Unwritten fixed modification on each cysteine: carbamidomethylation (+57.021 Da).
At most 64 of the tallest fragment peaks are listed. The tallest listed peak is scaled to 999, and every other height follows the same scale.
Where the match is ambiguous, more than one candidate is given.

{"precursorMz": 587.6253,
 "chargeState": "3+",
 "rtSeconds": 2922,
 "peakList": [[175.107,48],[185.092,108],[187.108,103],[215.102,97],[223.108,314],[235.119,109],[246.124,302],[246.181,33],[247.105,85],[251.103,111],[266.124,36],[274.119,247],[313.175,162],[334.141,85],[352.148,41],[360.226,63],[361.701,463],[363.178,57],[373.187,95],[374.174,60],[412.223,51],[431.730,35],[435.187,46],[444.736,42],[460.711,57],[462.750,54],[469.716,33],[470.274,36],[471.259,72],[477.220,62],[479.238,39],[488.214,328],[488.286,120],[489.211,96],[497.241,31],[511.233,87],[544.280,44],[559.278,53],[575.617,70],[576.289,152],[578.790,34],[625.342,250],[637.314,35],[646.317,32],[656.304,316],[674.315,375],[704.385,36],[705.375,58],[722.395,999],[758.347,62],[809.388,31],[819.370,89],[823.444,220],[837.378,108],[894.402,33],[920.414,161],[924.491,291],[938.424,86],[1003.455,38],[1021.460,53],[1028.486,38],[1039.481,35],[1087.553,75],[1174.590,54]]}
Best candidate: QYVDVS[-18.0106]YTTPHQNVK
Confidence: tentative
Also possible: QYVD[-18.0106]VSYTTPHQNVK [tentative]
Precursor neutral mass: 1759.854 Da
What each peak is (top candidate): 187.108 [int(VD-CO)], 215.102 [int(VD)], 235.119 [int(PH)], 246.181 [y2], 266.124 [int(HQ)], 274.119 [b2-H2O], 313.175 [y5++], 334.141 [int(S[-18.0106]YT)], 360.226 [y3], 361.701 [y6++], 363.178 [int(PHQ)], 373.187 [b3-H2O], 374.174 [b3-NH3], 412.223 [y7++], 435.187 [int(S[-18.0106]YTT)], 462.750 [y8++], 470.274 [y4-H2O], 471.259 [y4-NH3], 477.220 [int(PHQN)], 479.238 [int(HQNV)], 488.214 [b4-H2O], 488.286 [y4], 544.280 [y9++], 576.289 [int(PHQNV)], 578.790 [y10++], 625.342 [y5], 646.317 [a6], 656.304 [b6-H2O], 674.315 [b6], 705.375 [y6-NH3], 722.395 [y6], 758.347 [b13++], 809.388 [a7], 819.370 [b7-H2O], 823.444 [y7], 837.378 [b7], 920.414 [b8-H2O], 924.491 [y8], 938.424 [b8], 1021.460 [b9-H2O], 1039.481 [b9], 1087.553 [y9]

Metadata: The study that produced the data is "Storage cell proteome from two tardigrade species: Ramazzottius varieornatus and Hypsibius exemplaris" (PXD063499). The study covers Ramazzottius varieornatus and Hypsibius exemplaris. The protease used was trypsin. Instrument: Orbitrap Exploris 480; fragmentation: HCD.